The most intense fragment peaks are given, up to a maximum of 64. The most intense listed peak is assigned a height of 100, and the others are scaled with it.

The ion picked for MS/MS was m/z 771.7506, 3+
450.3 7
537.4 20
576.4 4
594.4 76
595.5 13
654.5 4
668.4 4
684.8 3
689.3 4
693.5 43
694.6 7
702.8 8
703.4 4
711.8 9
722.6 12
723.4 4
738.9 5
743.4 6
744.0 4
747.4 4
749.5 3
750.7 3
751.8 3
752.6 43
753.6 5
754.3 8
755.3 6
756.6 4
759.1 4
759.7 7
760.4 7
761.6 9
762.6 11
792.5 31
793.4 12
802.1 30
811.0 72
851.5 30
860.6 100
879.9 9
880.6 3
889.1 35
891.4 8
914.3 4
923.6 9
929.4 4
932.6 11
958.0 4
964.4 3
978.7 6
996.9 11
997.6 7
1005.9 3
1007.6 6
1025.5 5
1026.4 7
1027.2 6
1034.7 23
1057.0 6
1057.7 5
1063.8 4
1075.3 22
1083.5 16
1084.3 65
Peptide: VTVVSGTDGLKDYSVVVGSFGVK, probability 0.99
Mass error: +1.6 ppm; Intensity explained: 75%; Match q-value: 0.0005; Neutral mass: 2312.230 Da
Peak identities: 450.3 [y4+], 537.4 [y5+], 594.4 [y6+], 595.5 [y6+ 13C], 668.4 [b13++], 693.5 [y7+], 694.6 [y7+ 13C], 711.8 [b14++], 749.5 [y14++], 752.6 [b15-H2O++], 761.6 [b15++], 792.5 [y8+], 793.4 [y8+ 13C], 802.1 [b16-H2O++], 811.0 [b16++], 851.5 [b17-H2O++], 860.6 [b17++], 889.1 [b18++], 923.6 [b19-H2O++], 932.6 [b19++], 978.7 [y10+], 1007.6 [y20++], 1034.7 [b21++], 1075.3 [b22-H2O++], 1084.3 [b22++]

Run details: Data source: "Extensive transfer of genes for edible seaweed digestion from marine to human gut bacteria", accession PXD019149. The origin of the sample is Bacteroides thetaiotaomicron. Sample conditions: strain: 3731. Proteolysis: trypsin. Mass spectrometer: LTQ Orbitrap Classic. Fragmentation method: CID. MS2 resolution: low (0.5 m/z tolerance).